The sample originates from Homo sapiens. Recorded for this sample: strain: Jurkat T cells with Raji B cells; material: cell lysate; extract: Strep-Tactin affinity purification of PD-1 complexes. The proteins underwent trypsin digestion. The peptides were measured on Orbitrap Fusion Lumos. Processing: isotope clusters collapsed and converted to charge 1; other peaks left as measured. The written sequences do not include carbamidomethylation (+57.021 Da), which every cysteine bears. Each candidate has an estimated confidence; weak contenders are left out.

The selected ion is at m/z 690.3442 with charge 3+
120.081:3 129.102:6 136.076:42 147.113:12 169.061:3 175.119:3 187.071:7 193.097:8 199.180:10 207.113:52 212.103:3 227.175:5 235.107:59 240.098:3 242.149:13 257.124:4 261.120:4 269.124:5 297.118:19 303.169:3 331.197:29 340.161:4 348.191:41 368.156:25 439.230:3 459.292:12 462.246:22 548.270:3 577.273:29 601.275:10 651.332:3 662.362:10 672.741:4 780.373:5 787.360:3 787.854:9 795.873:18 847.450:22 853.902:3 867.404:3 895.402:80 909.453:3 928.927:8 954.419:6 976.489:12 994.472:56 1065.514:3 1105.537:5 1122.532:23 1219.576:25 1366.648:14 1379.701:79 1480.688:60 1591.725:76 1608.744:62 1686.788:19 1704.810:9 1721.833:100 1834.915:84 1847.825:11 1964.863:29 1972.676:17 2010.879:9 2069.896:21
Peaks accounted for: 147.113 [y1+] | 331.197 [y3+] | 459.292 [y4+] | 847.450 [y8+] | 976.489 [y9+] | 1105.537 [y10+] | 1219.576 [y11+] | 1366.648 [y12+] | 1480.688 [y13+] | 1608.744 [y14+] | 1721.833 [y15+] | 1834.915 [y16+] | 235.107 [b2+] | 348.191 [b3+] | 129.102 [y1-H2O+] | 1591.725 [y14-NH3+] | 795.873 [y14-H2O++] | 1704.810 [y15-NH3+] | 207.113 [a2+] | 169.061 [internal EG-H2O] | 187.071 [internal EG] | 199.180 [internal LL-CO] | 227.175 [internal LL] | 242.149 [internal LQ] | 120.081 [imm. F] | 136.076 [imm. Y]
Best candidate: AYLLQNFNEEGTTEKPSK, secure, 99%
Chemical formula: C91H141N23O32
Mass error: -0.3 ppm
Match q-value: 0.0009
From protein: E3 ubiquitin-protein ligase UBR4 (UBR4, Q5T4S7)
Protein's organism: Homo sapiens
Stretches of unproven order: A1-Y2, G11-E14, P16-S17